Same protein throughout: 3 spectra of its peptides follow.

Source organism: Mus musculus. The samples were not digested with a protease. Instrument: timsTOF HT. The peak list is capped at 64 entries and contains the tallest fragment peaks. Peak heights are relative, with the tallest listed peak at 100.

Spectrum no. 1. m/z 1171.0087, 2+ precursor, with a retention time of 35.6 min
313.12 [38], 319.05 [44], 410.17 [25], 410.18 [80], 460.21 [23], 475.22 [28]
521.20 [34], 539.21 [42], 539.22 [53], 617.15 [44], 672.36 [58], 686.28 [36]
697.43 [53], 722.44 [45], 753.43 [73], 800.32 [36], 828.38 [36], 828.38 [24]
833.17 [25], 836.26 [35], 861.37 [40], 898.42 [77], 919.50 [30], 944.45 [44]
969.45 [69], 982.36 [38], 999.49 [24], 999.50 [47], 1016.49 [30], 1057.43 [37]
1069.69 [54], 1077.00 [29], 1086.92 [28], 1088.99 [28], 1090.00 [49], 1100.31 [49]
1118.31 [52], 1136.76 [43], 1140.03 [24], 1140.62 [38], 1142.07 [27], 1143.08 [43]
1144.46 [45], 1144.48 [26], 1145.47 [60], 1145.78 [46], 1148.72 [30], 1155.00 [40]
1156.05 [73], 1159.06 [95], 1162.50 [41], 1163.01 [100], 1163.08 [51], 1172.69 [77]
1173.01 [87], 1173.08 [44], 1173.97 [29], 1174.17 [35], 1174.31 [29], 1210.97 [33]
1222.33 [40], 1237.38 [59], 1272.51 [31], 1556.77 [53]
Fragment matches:
m/z 313.12: y2
m/z 410.18: y3
m/z 539.22: y4
m/z 686.28: y5
m/z 800.32: y6
m/z 1057.43: y8
m/z 1144.46: y9
m/z 1272.51: y10
m/z 828.38: b7
m/z 475.22: y4-CH4SO
m/z 521.20: y4-H2O
m/z 1162.50: precursor-NH3++
m/z 1145.47: y9 isotope
m/z 1163.01: precursor-NH3++ isotope
Sequence: MNFSGKYQLQSQENFEPFM[+15.9949] - very likely

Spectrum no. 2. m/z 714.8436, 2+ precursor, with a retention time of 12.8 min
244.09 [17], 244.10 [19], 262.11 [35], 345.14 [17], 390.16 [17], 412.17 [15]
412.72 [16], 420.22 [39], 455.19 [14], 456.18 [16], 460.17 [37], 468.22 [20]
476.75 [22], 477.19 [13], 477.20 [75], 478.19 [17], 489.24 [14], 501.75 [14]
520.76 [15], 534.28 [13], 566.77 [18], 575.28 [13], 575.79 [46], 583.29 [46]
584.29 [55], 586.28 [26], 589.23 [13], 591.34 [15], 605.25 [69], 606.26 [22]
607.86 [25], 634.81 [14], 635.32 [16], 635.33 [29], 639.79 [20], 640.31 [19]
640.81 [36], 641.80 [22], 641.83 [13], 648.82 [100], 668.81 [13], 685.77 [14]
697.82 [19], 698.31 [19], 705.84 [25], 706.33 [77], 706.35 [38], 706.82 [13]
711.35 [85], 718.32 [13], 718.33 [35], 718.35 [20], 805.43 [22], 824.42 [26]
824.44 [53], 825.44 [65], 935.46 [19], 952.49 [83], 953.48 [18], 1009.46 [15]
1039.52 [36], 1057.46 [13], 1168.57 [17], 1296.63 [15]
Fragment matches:
m/z 262.11: y2
m/z 390.16: y3
m/z 477.20: y4
m/z 605.25: y5
m/z 718.33: y6
m/z 1009.46: y8
m/z 420.22: b4
m/z 583.29: b5
m/z 711.35: b6
m/z 824.44: b7
m/z 412.72: b7++
m/z 952.49: b8
m/z 476.75: b8++
m/z 1039.52: b9
m/z 584.29: b10++
m/z 1296.63: b11
m/z 648.82: b11++
m/z 244.10: y2-H2O
m/z 460.17: y4-NH3
m/z 935.46: b8-NH3
m/z 575.28: b10-H2O++
m/z 575.79: b10-NH3++
m/z 640.31: b11-NH3++
m/z 705.84: precursor-H2O++
m/z 706.33: precursor-NH3++
m/z 345.14: internal SQE
m/z 706.35: precursor-H2O++ isotope
Sequence: FSGKYQLQSQEN - near certain

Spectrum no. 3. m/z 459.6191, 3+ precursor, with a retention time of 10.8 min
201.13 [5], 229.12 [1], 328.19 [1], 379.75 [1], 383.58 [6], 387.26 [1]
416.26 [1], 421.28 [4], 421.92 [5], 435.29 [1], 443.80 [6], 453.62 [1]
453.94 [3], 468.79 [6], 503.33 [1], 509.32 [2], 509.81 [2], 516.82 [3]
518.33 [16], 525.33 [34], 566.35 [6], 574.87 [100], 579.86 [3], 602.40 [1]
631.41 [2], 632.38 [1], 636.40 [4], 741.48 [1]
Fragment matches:
m/z 503.33: y4
m/z 602.40: y5
m/z 379.75: y6++
m/z 443.80: y7++
m/z 525.33: y8++
m/z 574.87: y9++
m/z 383.58: y9+++
m/z 631.41: y10++
m/z 421.28: y10+++
m/z 328.19: b3
m/z 741.48: y6-NH3
m/z 435.29: y7-NH3++
m/z 516.82: y8-NH3++
m/z 566.35: y9-NH3++
m/z 201.13: a2
m/z 453.62: precursor-H2O+++
m/z 453.94: precursor-NH3+++
Sequence: DIVYKRVSKRI - near certain

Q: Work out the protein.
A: Fatty acid-binding protein, liver (Fabp1, P12710).

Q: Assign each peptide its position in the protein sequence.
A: MNFSGKYQLQSQENFEPFM (1-19), FSGKYQLQSQEN (3-14), DIVYKRVSKRI (117-127).

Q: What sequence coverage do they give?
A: Covered: 30 of 127 residues = 24%.